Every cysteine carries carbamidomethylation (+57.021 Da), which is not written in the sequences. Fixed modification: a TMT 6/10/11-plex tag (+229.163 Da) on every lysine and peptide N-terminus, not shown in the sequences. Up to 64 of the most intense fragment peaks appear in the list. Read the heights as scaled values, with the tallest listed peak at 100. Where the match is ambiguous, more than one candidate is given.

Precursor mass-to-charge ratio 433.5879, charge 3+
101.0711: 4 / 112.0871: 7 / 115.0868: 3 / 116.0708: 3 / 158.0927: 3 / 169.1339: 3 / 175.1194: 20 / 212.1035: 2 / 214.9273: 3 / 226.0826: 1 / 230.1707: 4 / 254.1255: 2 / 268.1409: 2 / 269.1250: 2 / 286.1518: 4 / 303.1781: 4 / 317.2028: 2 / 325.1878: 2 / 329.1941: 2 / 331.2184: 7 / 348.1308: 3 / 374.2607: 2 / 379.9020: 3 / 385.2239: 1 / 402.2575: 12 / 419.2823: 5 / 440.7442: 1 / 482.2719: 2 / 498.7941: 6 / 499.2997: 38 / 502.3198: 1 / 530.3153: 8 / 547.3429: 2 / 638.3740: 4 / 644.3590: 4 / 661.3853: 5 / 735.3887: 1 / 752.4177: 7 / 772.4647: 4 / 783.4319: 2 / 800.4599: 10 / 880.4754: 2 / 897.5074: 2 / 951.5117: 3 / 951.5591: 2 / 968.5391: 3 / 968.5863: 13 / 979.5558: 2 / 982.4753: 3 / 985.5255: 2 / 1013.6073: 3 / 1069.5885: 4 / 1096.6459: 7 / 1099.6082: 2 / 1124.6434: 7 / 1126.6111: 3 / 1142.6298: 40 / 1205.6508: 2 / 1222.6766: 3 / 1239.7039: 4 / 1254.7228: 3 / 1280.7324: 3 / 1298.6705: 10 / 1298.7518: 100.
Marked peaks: 175.1194 [y(1) +R], 303.1781 [y(2) +Q], 499.2997 [y(4) +PV], 385.2239 [y(6)(2+) +NR], 968.5391 [y(8) +AQ], 331.2184 [b(1) +T], 402.2575 [b(2) +A], 530.3153 [b(3) +Q], 644.3590 [b(4) +N], 800.4599 [b(5) +R], 897.5074 [b(6) +P], 498.7941 [b(7)(2+) +V], 1124.6434 [b(8) +Q], 158.0927 [y(1)-NH3], 286.1518 [y(2)-NH3], 482.2719 [y(4)-NH3], 638.3740 [y(5)-NH3], 752.4177 [y(6)-NH3], 951.5117 [y(8)-NH3], 783.4319 [b(5)-NH3], 440.7442 [b(6)-NH3(2+)], 979.5558 [b(7)-NH3], 374.2607 [a(2)], 502.3198 [a(3)], 772.4647 [a(5)], 1096.6459 [a(8)], 1298.7518 [precursor], 325.1878 [internal PVQ], 101.0711 [Q immonium], 112.0871 [R-NH3 immonium], 230.1707 [intact tag]
Peptide: TAQNRPVQR
Certainty: very high, 99%
Elemental formula: C51[13C]4H96N19[15N]O16
Monoisotopic mass: 1297.7418 Da
Explained intensity: 66%
Backbone bonds with an ion: 8 of 8
Protein: Homeobox protein PKNOX1 (PKNOX1, P55347)
Position in protein: 336-344
Taxon: Homo sapiens
Measured neutral mass: 1297.742 Da
Residues whose order the peaks leave open: none

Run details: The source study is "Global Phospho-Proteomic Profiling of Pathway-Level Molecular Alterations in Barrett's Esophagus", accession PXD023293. The sample material stems from Homo sapiens. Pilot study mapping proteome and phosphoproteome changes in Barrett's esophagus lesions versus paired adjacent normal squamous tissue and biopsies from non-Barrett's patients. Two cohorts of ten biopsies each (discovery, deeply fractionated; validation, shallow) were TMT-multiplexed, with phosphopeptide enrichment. Digestion: trypsin. The experiment used Q Exactive HF-X as its mass spectrometer. Charge deconvolution was applied to those fragments whose charge was readable.